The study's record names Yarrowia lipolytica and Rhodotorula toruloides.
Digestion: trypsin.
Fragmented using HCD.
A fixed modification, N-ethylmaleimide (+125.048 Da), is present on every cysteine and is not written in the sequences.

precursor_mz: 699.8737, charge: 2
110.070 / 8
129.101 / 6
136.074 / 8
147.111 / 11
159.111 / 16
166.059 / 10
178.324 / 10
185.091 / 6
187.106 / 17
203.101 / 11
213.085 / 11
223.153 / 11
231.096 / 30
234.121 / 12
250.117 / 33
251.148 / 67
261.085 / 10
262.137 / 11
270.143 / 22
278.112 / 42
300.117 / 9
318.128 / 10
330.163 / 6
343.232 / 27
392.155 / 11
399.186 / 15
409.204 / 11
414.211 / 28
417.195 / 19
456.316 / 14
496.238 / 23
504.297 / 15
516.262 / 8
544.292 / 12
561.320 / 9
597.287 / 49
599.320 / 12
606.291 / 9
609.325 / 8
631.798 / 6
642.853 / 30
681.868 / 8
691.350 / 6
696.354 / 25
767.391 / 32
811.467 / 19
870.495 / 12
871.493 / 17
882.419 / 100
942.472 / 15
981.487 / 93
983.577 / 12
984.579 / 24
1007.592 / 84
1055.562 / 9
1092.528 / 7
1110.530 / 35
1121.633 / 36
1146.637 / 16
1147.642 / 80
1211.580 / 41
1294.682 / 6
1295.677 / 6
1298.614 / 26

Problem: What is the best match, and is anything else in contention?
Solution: NYNPVIVFAFSK
Confidence in the match: 99%

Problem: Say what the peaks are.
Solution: {"129.10": "y1-H2O", "136.07": "immonium Y", "147.11": "y1", "250.12": "a2", "261.09": "b2-NH3", "278.11": "b2", "392.16": "b3", "504.30": "y9²⁺", "561.32": "y10²⁺", "599.32": "y5", "642.85": "y11²⁺", "691.35": "p-NH3²⁺", "811.47": "y7", "1007.59": "y9", "1121.63": "y10"}
Further peaks fit a co-eluting peptide: VSTEVDASLSFDK (2+, m/z 699.34): b2 187.11, y2 262.14, y3 409.20, b4 417.20, y4 496.24, b5 516.26, y5 609.33, y6 696.35, y7 767.39, y8 882.42, y9 981.49, y10 1110.53, y11 1211.58, y12 1298.61